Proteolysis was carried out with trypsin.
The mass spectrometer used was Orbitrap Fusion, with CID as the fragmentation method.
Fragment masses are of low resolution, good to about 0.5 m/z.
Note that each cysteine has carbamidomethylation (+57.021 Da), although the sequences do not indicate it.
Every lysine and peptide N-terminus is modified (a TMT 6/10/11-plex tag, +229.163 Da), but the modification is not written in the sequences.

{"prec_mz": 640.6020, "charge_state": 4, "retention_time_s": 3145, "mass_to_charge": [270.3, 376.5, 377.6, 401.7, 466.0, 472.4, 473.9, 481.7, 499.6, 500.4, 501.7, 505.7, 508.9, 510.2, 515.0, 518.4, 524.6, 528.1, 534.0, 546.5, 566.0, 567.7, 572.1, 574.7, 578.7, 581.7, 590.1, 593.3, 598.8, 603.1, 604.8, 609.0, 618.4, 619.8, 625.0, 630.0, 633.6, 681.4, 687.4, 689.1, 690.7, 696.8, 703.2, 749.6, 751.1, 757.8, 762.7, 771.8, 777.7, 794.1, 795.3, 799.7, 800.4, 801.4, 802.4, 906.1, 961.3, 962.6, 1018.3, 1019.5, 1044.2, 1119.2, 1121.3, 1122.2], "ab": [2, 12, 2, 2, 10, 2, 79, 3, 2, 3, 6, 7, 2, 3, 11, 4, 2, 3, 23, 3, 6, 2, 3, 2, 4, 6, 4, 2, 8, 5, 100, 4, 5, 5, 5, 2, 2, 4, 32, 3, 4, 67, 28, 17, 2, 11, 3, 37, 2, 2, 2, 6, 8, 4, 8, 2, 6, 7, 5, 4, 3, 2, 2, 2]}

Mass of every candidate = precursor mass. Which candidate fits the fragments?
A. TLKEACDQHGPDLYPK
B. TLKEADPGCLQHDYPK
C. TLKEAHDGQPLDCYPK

Answer: A (TLKEACDQHGPDLYPK). Matching b and y ions: 23 for A, 12 for B and 10 for C.

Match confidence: near certain, 99%
Peak assignments:
- y1+, 376.5
- y4+, 749.6
- y8++, 578.7
- b4++, 466.0
- b8++, 703.2
- b9++, 771.8
- b10+++, 534.0
- b12+++, 604.8
- b13++, 962.6
- b14++, 1044.2
- b14+++, 696.8
- y1+ 13C, 377.6